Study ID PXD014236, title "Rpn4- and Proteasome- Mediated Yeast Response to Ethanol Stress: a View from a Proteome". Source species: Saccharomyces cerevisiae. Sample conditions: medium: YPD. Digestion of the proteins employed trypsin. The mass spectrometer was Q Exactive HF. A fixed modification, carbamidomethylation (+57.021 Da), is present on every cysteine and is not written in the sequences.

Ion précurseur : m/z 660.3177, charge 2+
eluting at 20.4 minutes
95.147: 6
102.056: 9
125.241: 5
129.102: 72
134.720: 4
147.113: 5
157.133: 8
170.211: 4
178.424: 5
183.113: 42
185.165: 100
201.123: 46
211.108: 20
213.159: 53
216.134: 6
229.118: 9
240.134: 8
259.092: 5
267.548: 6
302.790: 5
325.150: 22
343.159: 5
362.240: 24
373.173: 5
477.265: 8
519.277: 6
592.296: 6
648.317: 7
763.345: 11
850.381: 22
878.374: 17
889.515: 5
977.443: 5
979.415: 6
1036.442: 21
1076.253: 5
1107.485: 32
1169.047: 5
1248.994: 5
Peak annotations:
147.113  y1
362.240  y3
477.265  y4
592.296  y5
850.381  y7
979.415  y8
1036.442  y9
1107.485  y10
213.159  b2
129.102  y1-H2O
185.165  a2
216.134  int SK
259.092  int EE
102.056  imm. E
Call: VLAGEEEDDSKK (very strong)
Modified residues: none; Molecular formula: C54H90N14O24; Calculated monoisotopic mass: 1318.6252 Da; Cleavages seen: 8 of 11; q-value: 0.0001; Source protein: Calcium/calmodulin-dependent protein kinase II (CMK2, P22517); Organism: Saccharomyces cerevisiae; Order taken from the database: V1-L2, S10-K11